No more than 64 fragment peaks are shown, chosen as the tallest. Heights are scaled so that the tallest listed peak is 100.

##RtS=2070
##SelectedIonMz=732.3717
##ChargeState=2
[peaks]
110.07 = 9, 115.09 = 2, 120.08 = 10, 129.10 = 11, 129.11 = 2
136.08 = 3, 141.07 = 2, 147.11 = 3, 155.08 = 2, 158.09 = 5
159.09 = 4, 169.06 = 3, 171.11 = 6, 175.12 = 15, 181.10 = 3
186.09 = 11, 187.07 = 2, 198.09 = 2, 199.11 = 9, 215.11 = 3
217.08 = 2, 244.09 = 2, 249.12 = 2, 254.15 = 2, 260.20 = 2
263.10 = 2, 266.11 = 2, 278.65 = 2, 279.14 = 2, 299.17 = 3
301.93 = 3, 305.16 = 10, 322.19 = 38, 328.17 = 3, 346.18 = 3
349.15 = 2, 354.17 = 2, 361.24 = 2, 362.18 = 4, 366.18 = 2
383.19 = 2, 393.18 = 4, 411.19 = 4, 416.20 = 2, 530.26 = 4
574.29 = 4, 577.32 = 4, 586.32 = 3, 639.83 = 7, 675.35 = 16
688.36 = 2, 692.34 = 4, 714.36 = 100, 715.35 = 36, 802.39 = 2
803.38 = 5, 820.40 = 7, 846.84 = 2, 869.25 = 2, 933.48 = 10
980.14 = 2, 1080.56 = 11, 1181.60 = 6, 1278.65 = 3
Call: ANPTFLQDSETIK
Assignment confidence: very strong
Runners-up: none
Precursor error: -1.0 ppm | Bond coverage: 10 of 12 | Order not fixed by the main ion series: A1-N2, S9-E10
Peak labels: 186.09: b2, 129.10: y1-H2O, 1080.56: y9, 933.48: y8, 120.08: imm(F), 639.83: y11 2+, 820.40: y7, 1181.60: y10, 158.09: a2, 803.38: y7-NH3, 692.34: y6, 577.32: y5, 1278.65: y11, 328.17: internal PTF-H2O, 147.11: y1, 169.06: b2-NH3, 346.18: internal PTF, 260.20: y2, 366.18: b4-H2O, 361.24: y3, 802.39: y7-H2O, 266.11: b3-NH3

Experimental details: For digestion, trypsin was used. Fragmentation was carried out by HCD, with Q Exactive as the instrument.